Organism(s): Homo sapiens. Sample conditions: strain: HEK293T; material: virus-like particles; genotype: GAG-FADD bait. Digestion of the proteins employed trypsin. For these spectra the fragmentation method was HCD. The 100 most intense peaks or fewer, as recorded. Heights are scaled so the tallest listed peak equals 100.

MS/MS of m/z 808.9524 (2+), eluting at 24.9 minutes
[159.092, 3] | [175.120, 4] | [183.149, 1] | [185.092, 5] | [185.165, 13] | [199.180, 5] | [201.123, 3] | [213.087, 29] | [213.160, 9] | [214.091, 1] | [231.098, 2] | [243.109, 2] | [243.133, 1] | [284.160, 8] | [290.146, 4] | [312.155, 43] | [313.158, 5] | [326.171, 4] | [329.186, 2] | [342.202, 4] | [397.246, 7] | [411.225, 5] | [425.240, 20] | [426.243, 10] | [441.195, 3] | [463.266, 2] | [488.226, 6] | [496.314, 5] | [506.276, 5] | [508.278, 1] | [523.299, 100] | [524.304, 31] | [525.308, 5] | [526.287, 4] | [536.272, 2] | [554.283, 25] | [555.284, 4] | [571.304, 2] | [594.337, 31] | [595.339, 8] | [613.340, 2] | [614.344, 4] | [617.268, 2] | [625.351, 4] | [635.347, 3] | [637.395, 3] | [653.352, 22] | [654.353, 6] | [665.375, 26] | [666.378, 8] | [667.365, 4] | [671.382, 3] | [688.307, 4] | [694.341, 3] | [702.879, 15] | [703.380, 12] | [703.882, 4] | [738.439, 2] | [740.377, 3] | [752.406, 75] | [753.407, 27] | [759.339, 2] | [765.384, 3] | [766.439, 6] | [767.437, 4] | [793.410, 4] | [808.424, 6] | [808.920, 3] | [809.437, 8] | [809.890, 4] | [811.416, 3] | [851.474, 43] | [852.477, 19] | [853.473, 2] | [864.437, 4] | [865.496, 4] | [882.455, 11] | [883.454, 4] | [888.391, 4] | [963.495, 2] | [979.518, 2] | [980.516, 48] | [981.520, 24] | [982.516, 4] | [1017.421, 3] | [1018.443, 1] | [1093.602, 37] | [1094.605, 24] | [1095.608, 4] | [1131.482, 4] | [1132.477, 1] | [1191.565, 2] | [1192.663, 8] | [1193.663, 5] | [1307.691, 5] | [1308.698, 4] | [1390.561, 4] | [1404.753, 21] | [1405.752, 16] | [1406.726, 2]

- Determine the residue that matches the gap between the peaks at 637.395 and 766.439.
  A gap of 129.044 fits glutamine (Q) with deamidation, residue mass 129.043.

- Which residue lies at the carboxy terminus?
  Arginine, written R.

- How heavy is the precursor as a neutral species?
  1615.890 Da; that is (m/z − 1.00728) times 2.

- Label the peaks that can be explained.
  175.120 [y1 +R] | 523.299 [y5] | 594.337 [y6 +A] | 665.375 [y7 +A] | 752.406 [y8 +S] | 851.474 [y9 +V] | 980.516 [y10 +Q[Deamidated]] | 1093.602 [y11 +L] | 1192.663 [y12 +V] | 1307.691 [y13 +D] | 1404.753 [y14 +P] | 702.879 [y14^2+] | 213.160 [b2 +VL] | 425.240 [b4 +PD] | 637.395 [b6 +VL] | 766.439 [b7 +Q[Deamidated]] | 506.276 [y5-NH3] | 963.495 [y10-NH3] | 185.165 [a2] | 397.246 [a4] | 738.439 [a7] | 185.092 [PD-CO internal] | 213.087 [PD internal] | 243.133 [LQ[Deamidated] internal] | 312.155 [PDV internal] | 326.171 [LPD internal] | 342.202 [VLQ[Deamidated] internal] | 554.283 [PDVLQ[Deamidated] internal] | 653.352 [PDVLQ[Deamidated]V internal] | 214.091 [PD internal iso1] | 313.158 [PDV internal iso1] | 426.243 [b4 iso1] | 524.304 [y5 iso1] | 525.308 [y5 iso2] | 555.284 [PDVLQ[Deamidated] internal iso1] | 595.339 [y6 iso1] | 654.353 [PDVLQ[Deamidated]V internal iso1] | 666.378 [y7 iso1] | 703.380 [y14^2+ iso1] | 703.882 [y14^2+ iso2] | 753.407 [y8 iso1] | 767.437 [b7 iso1] | 852.477 [y9 iso1] | 981.520 [y10 iso1] | 982.516 [y10 iso2] | 1094.605 [y11 iso1] | 1095.608 [y11 iso2] | 1193.663 [y12 iso1] | 1308.698 [y13 iso1] | 1405.752 [y14 iso1]

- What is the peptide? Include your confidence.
  VLPDVLQ[Deamidated]VSAAPPGPR (high)

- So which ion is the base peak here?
  Identity of m/z 523.299: y5 - the last 5 residues (PPGPR), charge 1+.

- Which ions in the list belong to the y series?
  y1, y5, y6, y7, y8, y9, y10, y11, y12, y13 and y14.

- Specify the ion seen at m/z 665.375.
  That peak, m/z 665.375, is y7: the last 7 residues (AAPPGPR), charge 1+.

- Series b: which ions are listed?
  b2, b4, b6 and b7.